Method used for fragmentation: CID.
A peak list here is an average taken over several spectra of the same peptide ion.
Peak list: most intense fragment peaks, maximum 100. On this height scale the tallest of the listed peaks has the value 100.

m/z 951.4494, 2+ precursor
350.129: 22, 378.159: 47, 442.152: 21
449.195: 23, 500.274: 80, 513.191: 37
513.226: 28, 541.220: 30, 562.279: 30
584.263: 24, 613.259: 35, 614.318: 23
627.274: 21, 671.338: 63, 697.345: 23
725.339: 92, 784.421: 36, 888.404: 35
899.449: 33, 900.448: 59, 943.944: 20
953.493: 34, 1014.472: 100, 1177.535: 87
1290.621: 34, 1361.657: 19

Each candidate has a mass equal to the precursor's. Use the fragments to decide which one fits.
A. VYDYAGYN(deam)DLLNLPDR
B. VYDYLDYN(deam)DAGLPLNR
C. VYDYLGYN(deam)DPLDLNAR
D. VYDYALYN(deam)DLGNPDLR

D
Count the b and y ions that match: 6 for A, 3 for B, 3 for C and 13 for D.

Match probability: 99%
Fragment assignments: 350.129 [int DYA]; 378.159 [b3]; 442.152 [int YDY]; 500.274 [y4]; 513.191 [int YDYA]; 513.226 [a4]; 541.220 [b4]; 614.318 [y5]; 671.338 [y6]; 697.345 [a6]; 725.339 [b6]; 784.421 [y7]; 888.404 [b7]; 899.449 [y8]; 1014.472 [y9]; 1177.535 [y10]; 1290.621 [y11]; 1361.657 [y12]